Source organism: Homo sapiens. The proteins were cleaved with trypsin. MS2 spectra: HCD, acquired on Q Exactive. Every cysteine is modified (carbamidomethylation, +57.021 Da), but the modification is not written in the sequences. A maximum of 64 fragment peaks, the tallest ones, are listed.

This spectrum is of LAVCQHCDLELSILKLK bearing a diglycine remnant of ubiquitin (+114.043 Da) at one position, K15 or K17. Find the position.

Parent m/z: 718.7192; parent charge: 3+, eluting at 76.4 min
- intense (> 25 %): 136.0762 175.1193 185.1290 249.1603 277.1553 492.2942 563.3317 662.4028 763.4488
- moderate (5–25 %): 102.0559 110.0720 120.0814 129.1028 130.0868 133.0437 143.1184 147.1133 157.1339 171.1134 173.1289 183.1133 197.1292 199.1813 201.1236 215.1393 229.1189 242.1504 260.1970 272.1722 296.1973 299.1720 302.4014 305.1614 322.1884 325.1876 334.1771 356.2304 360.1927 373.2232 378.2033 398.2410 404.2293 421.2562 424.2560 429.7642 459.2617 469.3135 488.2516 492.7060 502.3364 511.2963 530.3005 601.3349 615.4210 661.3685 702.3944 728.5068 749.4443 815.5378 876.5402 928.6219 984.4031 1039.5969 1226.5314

The location is K15: LAVCQHCDLELSILK[GG]LK. Take y1 at 147.1133 and y2 at 260.1970: this evidence fits K15 and not K17.

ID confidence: very strong, 99%
Assigned peaks: 147.1133 is y1, 260.1970 is y2, 502.3364 is y3, 615.4210 is y4, 728.5068 is y5, 815.5378 is y6, 928.6219 is y7, 185.1290 is b2, 984.4031 is b8, 492.7060 is b8^2, 1226.5314 is b10, 129.1028 is y1-H2O, 130.0868 is y1-NH3, 157.1339 is a2, 102.0559 is immonium E, 110.0720 is immonium H, 133.0437 is immonium C(cam)